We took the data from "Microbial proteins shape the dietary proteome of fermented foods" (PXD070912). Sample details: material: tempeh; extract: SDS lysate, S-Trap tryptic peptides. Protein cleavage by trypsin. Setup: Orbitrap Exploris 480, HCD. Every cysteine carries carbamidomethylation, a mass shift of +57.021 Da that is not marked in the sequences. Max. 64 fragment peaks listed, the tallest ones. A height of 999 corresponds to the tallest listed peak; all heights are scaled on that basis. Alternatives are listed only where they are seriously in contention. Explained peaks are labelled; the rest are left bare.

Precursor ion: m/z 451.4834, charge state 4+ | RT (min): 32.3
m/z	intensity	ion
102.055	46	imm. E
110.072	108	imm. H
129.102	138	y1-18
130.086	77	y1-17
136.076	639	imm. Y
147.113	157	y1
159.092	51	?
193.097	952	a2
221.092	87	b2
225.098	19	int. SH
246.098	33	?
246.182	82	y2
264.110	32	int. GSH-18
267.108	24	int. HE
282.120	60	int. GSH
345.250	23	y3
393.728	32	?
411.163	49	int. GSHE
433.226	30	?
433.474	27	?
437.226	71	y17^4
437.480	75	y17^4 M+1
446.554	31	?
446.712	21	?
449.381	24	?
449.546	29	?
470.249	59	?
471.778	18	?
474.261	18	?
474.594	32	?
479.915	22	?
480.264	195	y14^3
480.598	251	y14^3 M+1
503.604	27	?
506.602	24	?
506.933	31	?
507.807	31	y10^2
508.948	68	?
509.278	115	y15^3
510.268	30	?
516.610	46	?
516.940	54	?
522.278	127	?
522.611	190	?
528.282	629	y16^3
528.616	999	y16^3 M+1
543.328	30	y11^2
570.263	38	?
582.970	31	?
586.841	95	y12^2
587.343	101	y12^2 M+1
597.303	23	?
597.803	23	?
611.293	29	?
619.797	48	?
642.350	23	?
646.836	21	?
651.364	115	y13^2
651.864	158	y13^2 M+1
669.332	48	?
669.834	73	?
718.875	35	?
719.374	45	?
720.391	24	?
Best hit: GYGSHESAGGRGDKVVVK (0.99)
PTMs: none | Molecular formula: C76H123N25O26 | Calculated mass: 1801.9071 Da | Mass error: -1.4 ppm | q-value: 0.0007 | Precursor neutral mass: 1801.904 Da